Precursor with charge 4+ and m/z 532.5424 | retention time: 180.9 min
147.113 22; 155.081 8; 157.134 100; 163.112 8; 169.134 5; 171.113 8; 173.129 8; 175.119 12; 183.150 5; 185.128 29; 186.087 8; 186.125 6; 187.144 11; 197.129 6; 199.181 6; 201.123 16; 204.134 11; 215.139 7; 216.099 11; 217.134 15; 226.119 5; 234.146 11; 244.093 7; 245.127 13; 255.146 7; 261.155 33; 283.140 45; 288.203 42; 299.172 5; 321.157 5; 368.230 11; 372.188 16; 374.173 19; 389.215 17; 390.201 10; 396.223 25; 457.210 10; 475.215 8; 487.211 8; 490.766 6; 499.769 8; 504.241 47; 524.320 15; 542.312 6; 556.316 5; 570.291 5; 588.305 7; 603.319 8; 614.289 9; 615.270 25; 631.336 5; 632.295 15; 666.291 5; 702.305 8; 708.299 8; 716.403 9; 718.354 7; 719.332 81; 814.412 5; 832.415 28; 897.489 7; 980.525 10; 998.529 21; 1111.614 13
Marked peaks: [(147.113, "y1 +K"), (204.134, "y2 +G"), (261.155, "y3 +G"), (389.215, "y4 +Q"), (504.241, "y5 +N[Deamidated]"), (632.295, "y6 +Q"), (719.332, "y7 +S"), (832.415, "y8 +L"), (185.128, "b2 +AL"), (186.125, "y2-H2O"), (372.188, "y4-NH3"), (487.211, "y5-NH3"), (615.270, "y6-NH3"), (702.305, "y7-NH3"), (814.412, "y8-H2O"), (157.134, "a2"), (155.081, "int PG"), (173.129, "int LS-CO"), (186.087, "int GQ"), (187.144, "int TL-CO"), (197.129, "int TL-H2O"), (201.123, "int LS"), (215.139, "int TL"), (216.099, "int SQ"), (217.134, "int PF-CO"), (244.093, "int QN[Deamidated]"), (245.127, "int PF"), (283.140, "int PGQ"), (299.172, "int GQL"), (374.173, "int PFE"), (396.223, "int LPGQ"), (475.215, "int PFET"), (524.320, "int PGQLK"), (588.305, "int PFETL")]
Sequences that fit: {"ALPGQLKPFETLLSQN[Deamidated]QGGK": "fair", "ALPGQLKPFETLLSQNQ[Deamidated]GGK": "speculative"}

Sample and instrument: Sample from Homo sapiens. Recorded for this sample: material: cell line; strain: JHOS4. The digest was prepared with trypsin. The method of fragmentation was HCD.